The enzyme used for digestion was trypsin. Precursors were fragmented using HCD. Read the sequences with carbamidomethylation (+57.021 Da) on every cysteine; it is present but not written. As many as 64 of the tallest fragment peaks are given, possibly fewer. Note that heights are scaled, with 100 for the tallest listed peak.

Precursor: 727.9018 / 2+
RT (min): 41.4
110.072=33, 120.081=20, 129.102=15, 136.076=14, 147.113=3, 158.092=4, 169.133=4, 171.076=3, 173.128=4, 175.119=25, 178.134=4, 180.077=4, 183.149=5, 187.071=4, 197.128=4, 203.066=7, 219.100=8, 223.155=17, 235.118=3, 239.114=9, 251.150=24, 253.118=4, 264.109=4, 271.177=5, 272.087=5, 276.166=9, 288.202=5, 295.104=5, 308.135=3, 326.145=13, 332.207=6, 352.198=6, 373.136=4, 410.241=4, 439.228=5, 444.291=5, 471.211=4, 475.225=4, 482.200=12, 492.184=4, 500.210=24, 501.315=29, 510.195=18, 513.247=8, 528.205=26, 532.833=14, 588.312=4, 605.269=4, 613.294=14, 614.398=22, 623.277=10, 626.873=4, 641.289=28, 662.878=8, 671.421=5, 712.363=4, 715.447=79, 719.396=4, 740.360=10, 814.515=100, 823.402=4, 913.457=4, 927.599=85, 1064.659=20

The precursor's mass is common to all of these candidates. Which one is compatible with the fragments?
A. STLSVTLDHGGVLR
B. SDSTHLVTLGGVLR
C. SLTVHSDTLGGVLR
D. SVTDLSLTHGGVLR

B: SDSTHLVTLGGVLR.

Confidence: 99%
Annotation: 175.119 (y1) | 288.202 (y2) | 444.291 (y4) | 501.315 (y5) | 614.398 (y6) | 715.447 (y7) | 814.515 (y8) | 927.599 (y9) | 1064.659 (y10) | 532.833 (y10^2+) | 626.873 (y12^2+) | 203.066 (b2) | 528.205 (b5) | 641.289 (b6) | 740.360 (b7) | 158.092 (y1-NH3) | 271.177 (y2-NH3) | 272.087 (b3-H2O) | 373.136 (b4-H2O) | 510.195 (b5-H2O) | 623.277 (b6-H2O) | 823.402 (b8-H2O) | 500.210 (a5) | 613.294 (a6) | 712.363 (a7) | 719.396 (p-NH3^2+) | 223.155 (int. HL-CO) | 239.114 (int. TH) | 251.150 (int. HL) | 308.135 (int. STH-H2O) | 326.145 (int. STH) | 352.198 (int. THL) | 439.228 (int. STHL) | 110.072 (imm(H))